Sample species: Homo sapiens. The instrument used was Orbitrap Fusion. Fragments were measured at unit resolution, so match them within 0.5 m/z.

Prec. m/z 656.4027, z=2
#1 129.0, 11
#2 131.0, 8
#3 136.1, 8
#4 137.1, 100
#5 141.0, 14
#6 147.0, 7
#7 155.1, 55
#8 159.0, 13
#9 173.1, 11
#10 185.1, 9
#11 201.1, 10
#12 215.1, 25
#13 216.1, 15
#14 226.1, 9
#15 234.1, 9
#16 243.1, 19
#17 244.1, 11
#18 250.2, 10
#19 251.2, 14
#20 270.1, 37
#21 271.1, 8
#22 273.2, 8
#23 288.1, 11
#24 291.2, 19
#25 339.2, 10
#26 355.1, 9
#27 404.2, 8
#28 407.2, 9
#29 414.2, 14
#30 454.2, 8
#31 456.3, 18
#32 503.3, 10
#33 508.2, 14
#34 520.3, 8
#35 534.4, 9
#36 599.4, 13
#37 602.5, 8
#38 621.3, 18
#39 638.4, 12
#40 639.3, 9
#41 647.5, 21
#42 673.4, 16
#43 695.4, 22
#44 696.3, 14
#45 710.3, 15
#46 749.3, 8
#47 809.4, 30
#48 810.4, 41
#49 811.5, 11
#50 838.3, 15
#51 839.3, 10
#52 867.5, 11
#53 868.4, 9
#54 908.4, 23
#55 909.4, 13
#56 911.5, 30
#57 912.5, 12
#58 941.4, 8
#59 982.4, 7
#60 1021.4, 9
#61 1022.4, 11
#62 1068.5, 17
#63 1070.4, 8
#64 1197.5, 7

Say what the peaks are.
- 131.0: a2
- 137.1: y1-H2O
- 141.0: b2-H2O
- 155.1: y1
- 159.0: b2
- 270.1: b3-H2O
- 273.2: y2-H2O
- 288.1: b3
- 291.2: y2
- 404.2: y3
- 456.3: y8++
- 503.3: y4
- 602.5: y5
- 621.3: b6-H2O
- 647.5: precursor-H2O++
- 673.4: y6
- 710.3: b7
- 809.4: b8
- 810.4: y7
- 811.5: y7 13C
- 908.4: b9
- 909.4: b9 13C
- 911.5: y8
- 912.5: y8 13C
- 1021.4: b10

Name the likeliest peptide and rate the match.
GTEITHAVVIK(+8)K(+8) (confidence 99%)

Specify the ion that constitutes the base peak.
The ion at m/z 137.1 is y1-H2O, corresponding to the last residue (K), charge 1+ after loss of water.